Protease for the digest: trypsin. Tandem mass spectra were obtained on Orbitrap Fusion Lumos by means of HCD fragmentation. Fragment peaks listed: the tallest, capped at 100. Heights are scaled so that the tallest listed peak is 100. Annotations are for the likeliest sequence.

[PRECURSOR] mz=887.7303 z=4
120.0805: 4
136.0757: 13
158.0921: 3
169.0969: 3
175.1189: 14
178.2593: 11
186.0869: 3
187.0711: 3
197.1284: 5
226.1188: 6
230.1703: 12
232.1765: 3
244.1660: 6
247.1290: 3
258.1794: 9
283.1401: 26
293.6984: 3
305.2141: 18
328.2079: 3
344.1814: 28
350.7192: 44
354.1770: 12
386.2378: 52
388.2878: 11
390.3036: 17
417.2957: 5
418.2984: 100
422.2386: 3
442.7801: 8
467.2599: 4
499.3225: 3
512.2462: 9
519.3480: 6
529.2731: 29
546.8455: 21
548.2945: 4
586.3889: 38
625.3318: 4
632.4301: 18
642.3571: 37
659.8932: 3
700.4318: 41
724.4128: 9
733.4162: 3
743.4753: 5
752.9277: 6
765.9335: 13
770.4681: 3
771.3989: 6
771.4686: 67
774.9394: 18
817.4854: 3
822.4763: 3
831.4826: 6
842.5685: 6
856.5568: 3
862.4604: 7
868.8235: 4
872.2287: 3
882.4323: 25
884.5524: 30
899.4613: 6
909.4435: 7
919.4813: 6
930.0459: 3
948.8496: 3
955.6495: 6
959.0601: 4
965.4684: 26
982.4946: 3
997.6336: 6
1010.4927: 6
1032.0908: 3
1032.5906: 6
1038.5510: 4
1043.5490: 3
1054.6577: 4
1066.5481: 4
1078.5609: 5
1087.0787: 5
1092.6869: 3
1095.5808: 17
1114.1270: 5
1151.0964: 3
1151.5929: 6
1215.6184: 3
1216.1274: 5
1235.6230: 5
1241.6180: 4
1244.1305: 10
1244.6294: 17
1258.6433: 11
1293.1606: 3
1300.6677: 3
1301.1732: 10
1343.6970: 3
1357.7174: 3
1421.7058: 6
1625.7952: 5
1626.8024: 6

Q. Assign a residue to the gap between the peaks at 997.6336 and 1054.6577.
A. The step is 57.0241; glycine (G) has residue mass 57.0215 and matches it.

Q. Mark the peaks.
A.
* 175.1189 = y1 +R
* 529.2731 = y4 +PQE
* 642.3571 = y5 +L
* 771.3989 = y6 +E
* 899.4613 = y7 +Q
* 418.2984 = b1 +[TMTpro]-L
* 586.3889 = b3 +PA
* 700.4318 = b4 +N
* 771.4686 = b5 +A
* 884.5524 = b6 +L
* 997.6336 = b7 +L
* 1054.6577 = b8 +G
* 930.0459 = b12++
* 1032.0908 = b14++ +GF
* 158.0921 = y1-NH3
* 512.2462 = y4-NH3
* 625.3318 = y5-NH3
* 882.4323 = y7-NH3
* 982.4946 = y8-CH4SO
* 1095.5808 = y9-CH4SO
* 1258.6433 = y10-CH4SO
* 1421.7058 = y11-CH4SO
* 1625.7952 = y13-CH4SO
* 390.3036 = a1
* 743.4753 = a5
* 856.5568 = a6
* 169.0969 = internal PA
* 186.0869 = internal AN
* 187.0711 = internal GE
* 226.1188 = internal PQ
* 283.1401 = internal PAN
* 354.1770 = internal PANA
* 467.2599 = internal PANAL
* 733.4162 = internal ENK[TMTpro]G
* 120.0805 = imm F
* 136.0757 = imm Y
* 305.2141 = whole tag
* 1032.5906 = b14++ iso1
* 1626.8024 = y13-CH4SO iso1

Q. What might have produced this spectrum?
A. [TMTpro]-LPANALLGEENK[TMTpro]GFYYLM[Oxidation]QELPQER, probability 0.90

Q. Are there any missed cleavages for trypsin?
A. Cleavage was missed after K12, for a total of 1.

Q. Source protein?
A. Long-chain specific acyl-CoA dehydrogenase, mitochondrial (Acadl, P51174), residues 268 to 292.

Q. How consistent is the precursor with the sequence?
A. Error in ppm: +6.8 (calculated m/z 887.7242).

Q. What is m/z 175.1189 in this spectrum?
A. That's y1 at m/z 175.1189, in other words the last residue (R), charge 1+.